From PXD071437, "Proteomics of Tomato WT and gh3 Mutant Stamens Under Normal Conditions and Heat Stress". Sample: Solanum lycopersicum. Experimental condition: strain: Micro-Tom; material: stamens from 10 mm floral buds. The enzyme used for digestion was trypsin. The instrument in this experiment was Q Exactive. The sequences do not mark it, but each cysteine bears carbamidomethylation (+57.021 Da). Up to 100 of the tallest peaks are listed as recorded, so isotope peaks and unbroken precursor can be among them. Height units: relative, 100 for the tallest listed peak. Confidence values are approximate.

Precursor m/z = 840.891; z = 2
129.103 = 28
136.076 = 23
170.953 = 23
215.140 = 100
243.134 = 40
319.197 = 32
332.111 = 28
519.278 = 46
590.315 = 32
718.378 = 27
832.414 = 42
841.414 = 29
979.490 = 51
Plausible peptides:
1) IESDEQFNQAAETAK	99%
Modified residues: none | Theoretical neutral mass: 1679.7639 Da | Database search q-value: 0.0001 | Protein: Pyrophosphate--fructose 6-phosphate 1-phosphotransferase subunit beta (PFP-BETA, A0A3Q7I7K7) | Protein positions: 166-180 | Measured neutral mass: 1679.767 Da
Fragment ions: 215.140 a2, 979.490 y9, 519.278 y5, 832.414 y8, 243.134 b2, 319.197 y3, 590.315 y6, 129.103 y1-H2O, 332.111 int. ESD, 718.378 y7